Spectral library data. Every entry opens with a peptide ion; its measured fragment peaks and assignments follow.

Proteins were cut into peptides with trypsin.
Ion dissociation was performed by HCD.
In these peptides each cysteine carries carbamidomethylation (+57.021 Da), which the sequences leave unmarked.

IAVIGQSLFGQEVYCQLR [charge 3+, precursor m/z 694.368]
227.742:999 | 739.354:243 (y5) | 185.128:159 (b2) | 576.290:149 (y4) | 838.424:140 (y6) | 967.463:125 (y7) | 284.196:109 (b3) | 175.119:85 (y1) | 186.087:66 (internal-GQ) | 1152.548:62 (y9)
370.180:50 (y5^2+) | 157.134:44 (a2) | 416.261:43 (y3) | 397.281:41 (b4) | 1243.668:37 (b12) | 669.393:36 (b7) | 1299.620:35 (y10) | 582.362:31 (b6) | 288.203:31 (y2) | 949.473:31
929.540:30 (b9) | 1135.532:30 (y9-NH3) | 201.123:28 (internal-SL) | 622.837:28 | 622.341:25 | 299.170:24 (internal-IGQ) | 369.285:22 (a4) | 239.176:21 | 315.129:21 (internal-GQE) | 255.109:21
333.156:20 (internal-FGQ) | 399.232:20 (y3-NH3) | 1095.515:20 (y8) | 469.276:20 | 899.458:19 (y15^2+) | 842.904:18 (y14^2+) | 324.101:18 (internal-YC) | 462.199:18 (internal-FGQE) | 539.262:18 (y8-H2O^2+) | 169.061:18
158.092:17 (y1-NH3) | 1378.586:17 | 533.270:17 | 171.112:17 (internal-AV) | 368.191:17 | 782.475:16 (b8) | 188.972:16 | 650.310:16 (y10^2+) | 847.398:16 | 222.123:16
559.267:15 (y4-NH3) | 243.163:14 | 412.787:14 | 241.082:14 | 440.730:14 | 212.374:14 | 393.504:13 | 153.182:13
Conf.: 0.99